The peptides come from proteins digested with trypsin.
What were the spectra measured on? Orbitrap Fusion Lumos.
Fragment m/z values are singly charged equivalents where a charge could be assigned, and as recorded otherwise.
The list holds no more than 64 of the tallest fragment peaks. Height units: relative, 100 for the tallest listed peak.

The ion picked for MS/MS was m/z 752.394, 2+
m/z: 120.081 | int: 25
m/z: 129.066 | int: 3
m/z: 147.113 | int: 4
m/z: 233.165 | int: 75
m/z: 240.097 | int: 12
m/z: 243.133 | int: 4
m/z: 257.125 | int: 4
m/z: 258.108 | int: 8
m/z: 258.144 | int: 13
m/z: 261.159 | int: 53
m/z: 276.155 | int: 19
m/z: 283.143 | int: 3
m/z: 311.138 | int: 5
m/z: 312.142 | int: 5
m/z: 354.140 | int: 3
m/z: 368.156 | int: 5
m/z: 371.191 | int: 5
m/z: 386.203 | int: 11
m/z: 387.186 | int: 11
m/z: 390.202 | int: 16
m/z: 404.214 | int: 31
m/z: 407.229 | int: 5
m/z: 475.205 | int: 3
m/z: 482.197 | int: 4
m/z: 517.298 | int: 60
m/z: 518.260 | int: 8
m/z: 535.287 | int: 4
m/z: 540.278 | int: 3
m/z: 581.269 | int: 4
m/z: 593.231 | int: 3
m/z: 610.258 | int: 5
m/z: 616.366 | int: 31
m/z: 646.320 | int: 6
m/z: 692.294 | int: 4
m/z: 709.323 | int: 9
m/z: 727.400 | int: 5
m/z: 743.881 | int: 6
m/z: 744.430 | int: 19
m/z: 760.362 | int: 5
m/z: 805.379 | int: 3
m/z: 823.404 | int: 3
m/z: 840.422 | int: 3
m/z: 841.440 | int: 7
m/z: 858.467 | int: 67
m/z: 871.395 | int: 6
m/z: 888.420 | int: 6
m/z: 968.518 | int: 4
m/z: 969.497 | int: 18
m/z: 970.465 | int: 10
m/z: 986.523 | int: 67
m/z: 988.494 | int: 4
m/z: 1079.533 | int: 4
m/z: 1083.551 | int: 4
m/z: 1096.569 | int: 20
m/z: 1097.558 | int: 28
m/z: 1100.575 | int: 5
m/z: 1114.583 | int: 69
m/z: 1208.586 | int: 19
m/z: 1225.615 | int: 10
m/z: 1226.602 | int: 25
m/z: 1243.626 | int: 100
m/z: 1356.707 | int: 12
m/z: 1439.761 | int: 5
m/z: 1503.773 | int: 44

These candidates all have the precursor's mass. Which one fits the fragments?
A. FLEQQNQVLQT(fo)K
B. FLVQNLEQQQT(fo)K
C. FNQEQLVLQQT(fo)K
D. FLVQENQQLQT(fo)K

A: FLEQQNQVLQT(fo)K. Matched fragment ions of the b and y series: 18 for A, 7 for B, 7 for C and 8 for D.

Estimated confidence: fairly confident, 90%
Peak labels: 120.081 is immonium F | 147.113 is y1 | 233.165 is a2 | 240.097 is int. EQ-H2O | 243.133 is int. LE | 257.125 is int. QQ | 258.108 is int. EQ | 258.144 is y2-H2O | 261.159 is b2 | 276.155 is y2 | 371.191 is int. LEQ | 386.203 is y3-H2O | 387.186 is y3-NH3 | 390.202 is b3 | 404.214 is y3 | 517.298 is y4 | 518.260 is b4 | 616.366 is y5 | 646.320 is b5 | 727.400 is y6-NH3 | 743.881 is precursor-NH3++ | 744.430 is y6 | 760.362 is b6 | 841.440 is y7-NH3 | 858.467 is y7 | 871.395 is b7-NH3 | 888.420 is b7 | 968.518 is y8-H2O | 970.465 is b8-NH3 | 986.523 is y8 | 1083.551 is b9-NH3 | 1096.569 is y9-H2O | 1097.558 is y9-NH3 | 1100.575 is b9 | 1114.583 is y9 | 1225.615 is y10-H2O | 1226.602 is y10-NH3 | 1243.626 is y10 | 1356.707 is y11 | 1503.773 is precursor